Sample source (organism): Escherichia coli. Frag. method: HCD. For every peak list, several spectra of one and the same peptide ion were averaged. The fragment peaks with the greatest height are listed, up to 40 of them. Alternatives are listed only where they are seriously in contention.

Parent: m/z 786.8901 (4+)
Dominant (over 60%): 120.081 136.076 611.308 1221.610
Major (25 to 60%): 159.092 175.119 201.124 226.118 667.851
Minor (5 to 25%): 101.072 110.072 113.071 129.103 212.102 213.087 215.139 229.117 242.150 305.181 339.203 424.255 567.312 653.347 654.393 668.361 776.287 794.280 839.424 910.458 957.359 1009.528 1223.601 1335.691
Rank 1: QQDGDYSYLADILQTVLPDVAWHNNIR 0.90
PTMs: none; Formula: C140H210N38O45; Calculated mass: 3143.5312 Da; Share of listed intensity explained: 68%; Cleavages seen: 8 of 26; Protein's organism: Escherichia coli
Peak annotations:
a1: 101.072
H immonium: 110.072
Y immonium: 136.076
W immonium: 159.092
y1: 175.119
internal-TV: 201.124
internal-PD: 213.087
internal-DI: 229.117
internal-LQ: 242.150
y10++: 611.308
y5: 653.347
y11++: 667.851
y11++ isotope: 668.361
b7-H2O: 776.287
y6: 839.424
y7: 910.458
b8: 957.359
y8: 1009.528
y10: 1221.610